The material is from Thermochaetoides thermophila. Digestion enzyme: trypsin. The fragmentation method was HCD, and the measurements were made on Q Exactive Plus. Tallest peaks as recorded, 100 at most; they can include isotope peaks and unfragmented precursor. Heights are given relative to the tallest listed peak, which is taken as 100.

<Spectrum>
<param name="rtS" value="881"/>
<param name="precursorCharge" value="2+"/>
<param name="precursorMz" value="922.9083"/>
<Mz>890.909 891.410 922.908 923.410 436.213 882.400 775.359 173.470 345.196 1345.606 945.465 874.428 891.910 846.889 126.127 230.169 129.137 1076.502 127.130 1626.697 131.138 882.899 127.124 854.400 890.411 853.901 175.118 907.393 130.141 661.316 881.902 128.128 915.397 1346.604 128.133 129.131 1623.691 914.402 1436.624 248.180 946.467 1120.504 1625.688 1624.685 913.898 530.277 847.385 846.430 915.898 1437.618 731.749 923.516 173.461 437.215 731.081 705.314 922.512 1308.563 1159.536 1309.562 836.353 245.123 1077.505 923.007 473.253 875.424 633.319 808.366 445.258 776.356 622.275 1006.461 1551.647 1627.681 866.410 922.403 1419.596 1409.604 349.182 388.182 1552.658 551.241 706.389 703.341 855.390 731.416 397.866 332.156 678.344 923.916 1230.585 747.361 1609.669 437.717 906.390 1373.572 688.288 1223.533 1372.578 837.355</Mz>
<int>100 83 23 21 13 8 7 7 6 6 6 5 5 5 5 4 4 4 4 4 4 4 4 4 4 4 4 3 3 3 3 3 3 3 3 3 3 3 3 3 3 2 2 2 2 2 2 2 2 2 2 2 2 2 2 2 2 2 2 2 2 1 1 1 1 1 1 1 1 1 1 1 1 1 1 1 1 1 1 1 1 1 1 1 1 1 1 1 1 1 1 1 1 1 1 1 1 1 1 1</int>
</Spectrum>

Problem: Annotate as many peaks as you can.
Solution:
- 175.118: y1
- 349.182: y3
- 436.213: y4
- 551.241: y5
- 622.275: y6
- 345.196: b1
- 473.253: b2
- 530.277: b3
- 661.316: b4
- 775.359: b5
- 874.428: b6
- 945.465: b7
- 1076.502: b8
- 1223.533: b9
- 1409.604: b11
- 245.123: y2-NH3
- 332.156: y3-NH3
- 705.314: y7-CH4SO
- 836.353: y8-CH4SO
- 907.393: y9-CH4SO
- 1006.461: y10-CH4SO
- 1120.504: y11-CH4SO
- 1308.563: y13-CH4SO
- 1436.624: y14-CH4SO
- 1159.536: b9-CH4SO
- 1230.585: b10-CH4SO
- 1345.606: b11-CH4SO
- 445.258: a2
- 633.319: a4
- 747.361: a5
- 846.430: a6
- 890.909: p-CH4SO^2
- 913.898: p-H2O^2
- 922.908: p^2
- 230.169: cleaved tag
- 126.127: reporter ion
- 127.124: reporter ion
- 127.130: reporter ion
- 128.128: reporter ion
- 128.133: reporter ion
- 129.131: reporter ion
- 129.137: reporter ion
- 130.141: reporter ion
- 131.138: reporter ion
- 437.215: y4 M+1
- 776.356: b5 M+1
- 837.355: y8-CH4SO M+1
- 875.424: b6 M+1
- 891.410: p-CH4SO^2 M+1
- 891.910: p-CH4SO^2 M+2
- 914.402: p-H2O^2 M+1
- 923.410: p^2 M+1
- 923.916: p^2 M+2
- 946.467: b7 M+1
- 1077.505: b8 M+1
- 1309.562: y13-CH4SO M+1
- 1346.604: b11-CH4SO M+1
- 1437.618: y14-CH4SO M+1

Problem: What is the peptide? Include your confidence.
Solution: [+229.1629]-DQGMNVAMM[+15.9949]ADSSSR, 95%

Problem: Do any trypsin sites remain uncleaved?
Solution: None.

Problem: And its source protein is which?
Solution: V-type proton ATPase catalytic subunit A (CTHT_0027860, G0S792, Chaetomium thermophilum), residues 537 to 551.

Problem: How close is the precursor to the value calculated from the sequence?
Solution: Referenced to the computed m/z of 922.9106, the error is -2.4 ppm.

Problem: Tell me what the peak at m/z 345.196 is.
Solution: You are looking at b1 at m/z 345.196, which corresponds to the first residue (D), charge 1+.